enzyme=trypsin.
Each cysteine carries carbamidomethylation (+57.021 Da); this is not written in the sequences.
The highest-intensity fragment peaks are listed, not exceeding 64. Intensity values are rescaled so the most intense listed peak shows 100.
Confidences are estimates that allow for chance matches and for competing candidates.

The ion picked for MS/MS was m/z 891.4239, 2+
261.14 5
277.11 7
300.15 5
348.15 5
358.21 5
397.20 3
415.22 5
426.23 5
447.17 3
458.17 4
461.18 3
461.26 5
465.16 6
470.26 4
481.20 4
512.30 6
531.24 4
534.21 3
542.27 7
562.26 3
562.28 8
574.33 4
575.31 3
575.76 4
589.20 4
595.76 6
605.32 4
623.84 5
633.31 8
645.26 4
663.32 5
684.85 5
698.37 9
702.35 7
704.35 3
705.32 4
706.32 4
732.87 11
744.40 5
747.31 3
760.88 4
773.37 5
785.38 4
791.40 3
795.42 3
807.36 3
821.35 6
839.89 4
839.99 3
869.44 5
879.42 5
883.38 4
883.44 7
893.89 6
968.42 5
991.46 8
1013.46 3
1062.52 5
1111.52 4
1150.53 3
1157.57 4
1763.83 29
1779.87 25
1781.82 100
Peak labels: 415.22 -> b(4), 562.28 -> y(4), 633.31 -> b(6), 702.35 -> b(7)-H2O, 706.32 -> y(6), 773.37 -> b(8)-H2O, 791.40 -> b(8), 821.35 -> y(7), 991.46 -> y(9), 1062.52 -> y(10)
Leading candidate: LTEAFASAGLDSGSNWR [85%] / another sequence or form [15%]
Molecular formula: C77H116N22O27
Calculated monoisotopic mass: 1780.8380 Da
Error: -2.7 ppm
Cleavages seen: 7 of 16
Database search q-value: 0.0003
Observed mass: 1780.833 Da
Order not shown by the fragments: L1-A4, F5-A6, G9-L10, S12-G13, S14-R17